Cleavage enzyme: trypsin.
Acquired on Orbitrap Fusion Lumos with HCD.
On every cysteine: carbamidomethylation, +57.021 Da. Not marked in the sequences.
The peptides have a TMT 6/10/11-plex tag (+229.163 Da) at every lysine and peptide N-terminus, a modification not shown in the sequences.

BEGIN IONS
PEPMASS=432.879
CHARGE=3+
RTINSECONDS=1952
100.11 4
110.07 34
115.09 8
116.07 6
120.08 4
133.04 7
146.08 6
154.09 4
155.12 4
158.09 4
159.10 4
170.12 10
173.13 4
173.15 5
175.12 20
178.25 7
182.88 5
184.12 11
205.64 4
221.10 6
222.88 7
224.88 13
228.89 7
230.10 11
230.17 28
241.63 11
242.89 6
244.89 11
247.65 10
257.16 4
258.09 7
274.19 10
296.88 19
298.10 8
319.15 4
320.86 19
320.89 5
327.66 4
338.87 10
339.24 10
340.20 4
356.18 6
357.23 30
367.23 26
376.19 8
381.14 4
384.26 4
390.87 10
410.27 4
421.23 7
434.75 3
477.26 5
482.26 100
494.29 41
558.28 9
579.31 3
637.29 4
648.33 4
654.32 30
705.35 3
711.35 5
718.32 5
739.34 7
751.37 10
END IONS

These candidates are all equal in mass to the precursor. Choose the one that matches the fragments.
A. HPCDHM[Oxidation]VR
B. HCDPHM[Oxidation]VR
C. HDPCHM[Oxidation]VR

C
Match counts for b and y ions: 7 for A, 7 for B and 11 for C.

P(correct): 0.98
Labelled peaks: 482.26 is b2, 494.29 is y4-CH4SO, 110.07 is imm. H, 654.32 is y5-CH4SO, 357.23 is y3-CH4SO, 230.17 is whole tag, 367.23 is b1, 175.12 is y1, 241.63 is b2^2, 184.12 is b1^2, 751.37 is y6-CH4SO, 274.19 is y2, 339.24 is a1, 558.28 is y4, 133.04 is imm. C(cam), 739.34 is b4, 421.23 is y3, 718.32 is y5, 711.35 is a4, 158.09 is y1-NH3, 257.16 is y2-NH3, 579.31 is b3